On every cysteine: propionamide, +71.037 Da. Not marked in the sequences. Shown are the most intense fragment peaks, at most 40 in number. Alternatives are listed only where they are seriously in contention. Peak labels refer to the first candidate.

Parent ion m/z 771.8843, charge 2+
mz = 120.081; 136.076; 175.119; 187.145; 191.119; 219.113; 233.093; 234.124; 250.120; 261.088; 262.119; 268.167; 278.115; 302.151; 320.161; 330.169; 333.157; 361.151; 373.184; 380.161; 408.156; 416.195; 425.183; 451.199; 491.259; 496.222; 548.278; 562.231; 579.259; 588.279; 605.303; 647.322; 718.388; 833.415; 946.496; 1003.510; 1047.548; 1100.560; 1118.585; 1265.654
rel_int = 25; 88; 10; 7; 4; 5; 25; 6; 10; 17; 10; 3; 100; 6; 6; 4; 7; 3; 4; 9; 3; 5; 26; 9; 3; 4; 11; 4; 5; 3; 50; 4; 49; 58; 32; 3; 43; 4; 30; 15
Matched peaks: y8 = 833.42; y10 +IT = 1047.55; y11 +A = 1118.59; y12 +F = 1265.65; b2 +NY = 278.12; b3 +F = 425.18; b4 +A = 496.22; y11-H2O = 1100.56; b2-NH3 = 261.09; b3-NH3 = 408.16; a2 = 250.12; int(FA-CO) = 191.12; int(FA) = 219.11; imm(F) = 120.08; imm(Y) = 136.08
Hits:
1. NYFAITSGICTGPK, probability 45%
2. NYFATISGICTGPK, probability 40%
Two adjacent residues could be the other way round.
Neutral mass: 1541.754 Da

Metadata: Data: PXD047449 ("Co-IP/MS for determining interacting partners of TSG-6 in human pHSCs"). The material is from Homo sapiens. Sample details: material: primary hepatic stellate cells; treatment: recombinant His-tagged TSG-6; time: 2 h; extract: anti-His tag co-immunoprecipitation. Digest: trypsin. Fragmentation: HCD; instrument: Orbitrap Fusion.